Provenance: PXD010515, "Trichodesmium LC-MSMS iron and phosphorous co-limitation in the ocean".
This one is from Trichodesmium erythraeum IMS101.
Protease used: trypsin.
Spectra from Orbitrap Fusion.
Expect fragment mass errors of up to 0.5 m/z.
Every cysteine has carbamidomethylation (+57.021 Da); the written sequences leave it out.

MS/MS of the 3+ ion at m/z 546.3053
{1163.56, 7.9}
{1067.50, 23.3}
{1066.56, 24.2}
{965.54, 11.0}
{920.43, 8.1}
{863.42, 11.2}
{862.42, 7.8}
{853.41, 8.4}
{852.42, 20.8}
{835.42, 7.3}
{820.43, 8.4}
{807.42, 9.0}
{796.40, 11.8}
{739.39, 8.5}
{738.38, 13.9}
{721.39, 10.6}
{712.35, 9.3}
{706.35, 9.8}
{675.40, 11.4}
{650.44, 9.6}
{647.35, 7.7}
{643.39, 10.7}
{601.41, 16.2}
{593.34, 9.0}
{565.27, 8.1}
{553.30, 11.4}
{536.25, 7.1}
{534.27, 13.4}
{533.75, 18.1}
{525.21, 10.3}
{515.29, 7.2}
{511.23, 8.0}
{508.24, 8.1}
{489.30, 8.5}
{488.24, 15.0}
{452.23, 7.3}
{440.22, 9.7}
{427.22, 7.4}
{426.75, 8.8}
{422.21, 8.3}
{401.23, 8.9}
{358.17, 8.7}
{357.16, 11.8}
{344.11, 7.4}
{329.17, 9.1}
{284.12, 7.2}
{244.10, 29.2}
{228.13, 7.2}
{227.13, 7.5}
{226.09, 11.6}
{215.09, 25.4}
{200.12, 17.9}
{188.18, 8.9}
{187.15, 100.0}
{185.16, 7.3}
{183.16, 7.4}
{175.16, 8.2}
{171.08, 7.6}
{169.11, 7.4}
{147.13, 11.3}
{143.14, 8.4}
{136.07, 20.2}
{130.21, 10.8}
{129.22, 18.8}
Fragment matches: 187.15 -> a2 | 215.09 -> b2 | 1066.56 -> y9 | 852.42 -> y7 | 533.75 -> y9^2 | 601.41 -> y5 | 488.24 -> y4 | 738.38 -> y6 | 357.16 -> y3-NH3 | 553.30 -> b5-H2O | 147.13 -> y1 | 965.54 -> y8 | 721.39 -> y6-NH3 | 440.22 -> b4-H2O | 712.35 -> y12^2 | 426.75 -> y7^2 | 739.39 -> y6 iso1 | 853.41 -> y7 iso1 | 647.35 -> y11^2 | 344.11 -> b3 | 835.42 -> y7-NH3
Leading candidate: TLENITLNHLNNIK 0.99
Mods: none | Chemical formula: C71H121N21O23 | Mass error: -0.2 ppm | Explained intensity: 45% | Protein: Methyltransferase FkbM family (Tery_1754, Q114R0) | Position in protein: 311-324 | Organism: Trichodesmium erythraeum | Measured neutral mass: 1635.894 Da